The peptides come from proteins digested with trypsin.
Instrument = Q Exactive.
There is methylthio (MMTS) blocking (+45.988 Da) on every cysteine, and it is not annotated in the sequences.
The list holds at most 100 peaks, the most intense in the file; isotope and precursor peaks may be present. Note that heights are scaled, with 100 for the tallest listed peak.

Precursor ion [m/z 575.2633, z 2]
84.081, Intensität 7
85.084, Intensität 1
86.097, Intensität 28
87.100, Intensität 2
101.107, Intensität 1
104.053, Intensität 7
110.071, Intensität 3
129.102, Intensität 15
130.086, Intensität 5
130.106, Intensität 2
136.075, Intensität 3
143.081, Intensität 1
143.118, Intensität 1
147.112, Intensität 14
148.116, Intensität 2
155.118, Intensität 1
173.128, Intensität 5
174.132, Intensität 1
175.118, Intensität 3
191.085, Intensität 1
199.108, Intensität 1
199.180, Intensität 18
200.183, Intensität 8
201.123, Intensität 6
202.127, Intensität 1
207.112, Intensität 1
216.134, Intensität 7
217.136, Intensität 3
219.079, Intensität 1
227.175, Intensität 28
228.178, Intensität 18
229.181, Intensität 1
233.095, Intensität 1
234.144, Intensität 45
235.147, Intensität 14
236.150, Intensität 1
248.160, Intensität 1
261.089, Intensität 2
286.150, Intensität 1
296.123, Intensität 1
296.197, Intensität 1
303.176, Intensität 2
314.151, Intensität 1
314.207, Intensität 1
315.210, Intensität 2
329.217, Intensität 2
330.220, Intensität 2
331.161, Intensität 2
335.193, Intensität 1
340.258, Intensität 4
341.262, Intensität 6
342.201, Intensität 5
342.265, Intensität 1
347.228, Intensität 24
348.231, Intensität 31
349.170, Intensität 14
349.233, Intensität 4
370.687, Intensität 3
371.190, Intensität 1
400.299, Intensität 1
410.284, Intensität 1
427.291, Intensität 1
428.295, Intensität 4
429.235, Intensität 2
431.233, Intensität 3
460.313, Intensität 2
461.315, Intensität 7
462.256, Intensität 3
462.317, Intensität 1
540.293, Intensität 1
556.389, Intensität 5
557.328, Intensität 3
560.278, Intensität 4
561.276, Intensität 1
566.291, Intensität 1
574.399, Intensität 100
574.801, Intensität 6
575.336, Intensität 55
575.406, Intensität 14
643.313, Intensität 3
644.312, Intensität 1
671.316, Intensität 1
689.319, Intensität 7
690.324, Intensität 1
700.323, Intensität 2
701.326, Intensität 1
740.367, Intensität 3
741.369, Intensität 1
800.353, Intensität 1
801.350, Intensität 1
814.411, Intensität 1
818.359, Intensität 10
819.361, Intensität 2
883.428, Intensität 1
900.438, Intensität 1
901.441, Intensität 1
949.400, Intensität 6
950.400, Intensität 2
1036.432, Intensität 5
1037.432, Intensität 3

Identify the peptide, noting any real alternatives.
1. LSMEEEQQR (0.99)

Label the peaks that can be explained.
175.118 is y1 +R, 303.176 is y2 +Q, 431.233 is y3 +Q, 560.278 is y4 +E, 689.319 is y5 +E, 818.359 is y6 +E, 949.400 is y7 +M, 1036.432 is y8 +S, 201.123 is b2 +LS, 286.150 is y2-NH3, 800.353 is y6-H2O, 314.151 is b3-H2O, 173.128 is a2, 86.097 is imm L/I, 104.053 is imm M, 87.100 is imm L/I iso1, 174.132 is a2 iso1, 202.127 is b2 iso1, 561.276 is y4 iso1, 690.324 is y5 iso1, 801.350 is y6-H2O iso1, 819.361 is y6 iso1, 950.400 is y7 iso1, 1037.432 is y8 iso1

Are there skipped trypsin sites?
None.